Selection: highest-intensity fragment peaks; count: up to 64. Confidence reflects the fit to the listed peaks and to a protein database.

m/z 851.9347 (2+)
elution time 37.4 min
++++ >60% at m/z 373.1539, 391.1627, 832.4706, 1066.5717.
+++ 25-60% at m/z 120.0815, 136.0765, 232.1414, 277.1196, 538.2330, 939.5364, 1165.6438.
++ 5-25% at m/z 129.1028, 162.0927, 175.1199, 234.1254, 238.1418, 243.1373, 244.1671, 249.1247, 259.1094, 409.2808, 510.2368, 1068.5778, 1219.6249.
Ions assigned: 175.12: y1 +R; 232.14: y2 +G; 832.47: y7; 1066.57: y9 +SF; 1165.64: y10 +V; 277.12: b2 +(+26)-YS; 391.16: b3 +N; 538.23: b4 +F; 259.11: b2-H2O; 373.15: b3-H2O; 162.09: a1; 249.12: a2; 510.24: a4; 120.08: imm. F; 136.08: imm. Y
Peptide candidates: {"(+26)-YSNFVSFPLYLNGR": "high, 90%"}
Modified residues: an acetaldehyde adduct on the N-terminus
Theoretical neutral mass: 1701.8515 Da
Mass error: +2.0 ppm
Matched intensity: 78%
Protein match: Heat shock protein 75 kDa, mitochondrial (TRAP1, Q12931)
Protein positions: 277-290
Taxon: Homo sapiens
Neutral mass: 1701.855 Da

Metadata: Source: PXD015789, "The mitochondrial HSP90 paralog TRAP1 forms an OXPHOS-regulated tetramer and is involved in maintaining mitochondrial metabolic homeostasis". Species of origin: Homo sapiens. The sample: strain: HEK293T; material: mitochondrial lysate pull-down; treatment: bait: TRAP1 wild type. Proteolysis was carried out with trypsin. The measurements used Q Exactive as the mass spectrometer and HCD for fragmentation.